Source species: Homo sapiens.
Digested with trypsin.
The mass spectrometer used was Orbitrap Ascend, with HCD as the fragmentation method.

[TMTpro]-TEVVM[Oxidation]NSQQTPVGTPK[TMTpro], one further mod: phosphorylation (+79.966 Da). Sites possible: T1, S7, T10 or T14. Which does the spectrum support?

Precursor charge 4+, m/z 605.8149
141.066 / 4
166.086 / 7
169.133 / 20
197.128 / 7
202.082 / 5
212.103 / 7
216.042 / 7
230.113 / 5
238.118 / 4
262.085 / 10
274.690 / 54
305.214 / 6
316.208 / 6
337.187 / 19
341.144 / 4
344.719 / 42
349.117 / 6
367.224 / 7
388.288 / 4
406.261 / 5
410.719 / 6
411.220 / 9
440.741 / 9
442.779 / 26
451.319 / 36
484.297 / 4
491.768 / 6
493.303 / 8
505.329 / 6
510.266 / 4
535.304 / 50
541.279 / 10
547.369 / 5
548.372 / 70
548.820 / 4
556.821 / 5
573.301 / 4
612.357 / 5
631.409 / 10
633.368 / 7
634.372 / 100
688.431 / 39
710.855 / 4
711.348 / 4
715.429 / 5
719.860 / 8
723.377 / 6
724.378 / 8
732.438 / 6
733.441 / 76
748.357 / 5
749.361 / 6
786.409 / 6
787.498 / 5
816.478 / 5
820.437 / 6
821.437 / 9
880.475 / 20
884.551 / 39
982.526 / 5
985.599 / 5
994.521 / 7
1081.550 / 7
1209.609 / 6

Supporting ion data: y6^2 at 491.768, y4 at 786.409 and y6 at 982.526. Fit: T14, not T10. T14 fits y6^2 at 491.768, y4 at 786.409 and b7 at 1081.550; the alternative, S7, fails to. Ion evidence (b2 at 535.304, b3 at 634.372 and b4 at 733.441) fits T14, not T1. site: T14 | peptide: [TMTpro]-TEVVM[Oxidation]NSQQTPVGT[Phospho]PK[TMTpro].

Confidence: 99%
Peak identities: 169.13 is int(PV-CO), 197.13 is int(PV), 202.08 is int(NS), 212.10 is int(QT-H2O), 230.11 is int(QT), 262.09 is int(M[Oxidation]N), 274.69 is y2^2, 305.21 is whole tag, 316.21 is y3-H3PO4^2, 344.72 is y4-H3PO4^2, 349.12 is int(M[Oxidation]NS), 406.26 is b1, 442.78 is y6-H3PO4^2, 451.32 is y1, 491.77 is y6^2, 493.30 is y7-H3PO4^2, 535.30 is b2, 548.37 is y2, 631.41 is y3-H3PO4, 634.37 is b3, 688.43 is y4-H3PO4, 715.43 is b4-H2O, 733.44 is b4, 786.41 is y4, 787.50 is y5-H3PO4, 816.48 is b5-CH4SO, 880.48 is b5, 884.55 is y6-H3PO4, 982.53 is y6, 985.60 is y7-H3PO4, 994.52 is b6, 1081.55 is b7, 1209.61 is b8